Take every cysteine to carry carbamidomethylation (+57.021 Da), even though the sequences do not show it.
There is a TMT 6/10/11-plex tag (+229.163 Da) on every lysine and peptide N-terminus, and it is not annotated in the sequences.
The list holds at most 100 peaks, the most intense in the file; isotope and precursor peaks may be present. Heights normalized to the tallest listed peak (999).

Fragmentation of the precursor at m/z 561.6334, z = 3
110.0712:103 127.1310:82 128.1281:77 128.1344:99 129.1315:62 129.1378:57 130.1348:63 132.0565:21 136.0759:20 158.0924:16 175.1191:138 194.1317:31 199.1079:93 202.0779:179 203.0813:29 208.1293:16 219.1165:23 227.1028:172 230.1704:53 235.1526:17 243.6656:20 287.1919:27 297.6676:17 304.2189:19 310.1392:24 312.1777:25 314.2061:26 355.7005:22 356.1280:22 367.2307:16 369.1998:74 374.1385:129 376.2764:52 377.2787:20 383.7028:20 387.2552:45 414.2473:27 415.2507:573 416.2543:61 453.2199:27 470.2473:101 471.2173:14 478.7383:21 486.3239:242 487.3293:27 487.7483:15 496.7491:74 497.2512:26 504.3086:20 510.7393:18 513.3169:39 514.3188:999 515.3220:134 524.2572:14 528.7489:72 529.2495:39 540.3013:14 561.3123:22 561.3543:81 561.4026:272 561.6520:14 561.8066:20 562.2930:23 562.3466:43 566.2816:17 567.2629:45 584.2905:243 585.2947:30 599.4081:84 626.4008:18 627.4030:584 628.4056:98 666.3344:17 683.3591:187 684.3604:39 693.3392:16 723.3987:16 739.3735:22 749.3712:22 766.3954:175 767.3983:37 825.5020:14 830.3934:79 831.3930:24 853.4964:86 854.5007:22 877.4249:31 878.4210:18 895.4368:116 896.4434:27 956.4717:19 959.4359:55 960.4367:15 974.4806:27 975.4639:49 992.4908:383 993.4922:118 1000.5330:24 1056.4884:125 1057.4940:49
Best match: GQVLPEM[+15.9949]VNTGHR [99%]
Mods: oxidation on M7; Error: +0.6 ppm; Matched intensity: 82%; Cleavages seen: 12 of 12; Protein: Cupin (EU348_09015, A0A411DLV4); Neutral mass: 1681.878 Da
Ion assignments:
175.1191,y1+
312.1777,y2+
369.1998,y3+
470.2473,y4+
584.2905,y5+
683.3591,y6+
830.3934,y7+
959.4359,y8+
1056.4884,y9+
528.7489,y9++
287.1919,b1+
415.2507,b2+
514.3188,b3+
627.4030,b4+
853.4964,b6+
1000.5330,b7+
158.0924,y1-NH3+
453.2199,y4-NH3+
566.2816,y5-H2O+
567.2629,y5-NH3+
666.3344,y6-NH3+
766.3954,y7-CH4SO+
895.4368,y8-CH4SO+
471.2173,y8-H2O++
992.4908,y9-CH4SO+
496.7491,y9-CH4SO++
387.2552,a2+
486.3239,a3+
599.4081,a4+
825.5020,a6+
540.3013,precursor-CH4SO+++
199.1079,int(PE-CO)
227.1028,int(PE)
356.1280,int(PEM[+15.9949]-H2O)
374.1385,int(PEM[+15.9949])
110.0712,imm. H
230.1704,cleaved tag
127.1310,tag reporter
128.1281,tag reporter
128.1344,tag reporter
129.1315,tag reporter
129.1378,tag reporter
130.1348,tag reporter
416.2543,b2+ iso1
487.3293,a3+ iso1
497.2512,y9-CH4SO++ iso1
515.3220,b3+ iso1
529.2495,y9++ iso1
585.2947,y5+ iso1
628.4056,b4+ iso1
684.3604,y6+ iso1
767.3983,y7-CH4SO+ iso1
831.3930,y7+ iso1
854.5007,b6+ iso1
896.4434,y8-CH4SO+ iso1
960.4367,y8+ iso1
993.4922,y9-CH4SO+ iso1
1057.4940,y9+ iso1

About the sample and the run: Derived from Chryseobacterium sp. P567. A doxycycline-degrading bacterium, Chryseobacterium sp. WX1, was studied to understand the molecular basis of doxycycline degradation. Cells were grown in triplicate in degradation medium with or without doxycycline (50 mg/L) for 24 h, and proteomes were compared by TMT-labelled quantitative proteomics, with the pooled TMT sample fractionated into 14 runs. Sample details: strain: WX1; material: cells; time: 24 h; medium: doxycycline degradation medium. Cleaved with trypsin. Spectra from Orbitrap Exploris 480, fragmentation method HCD.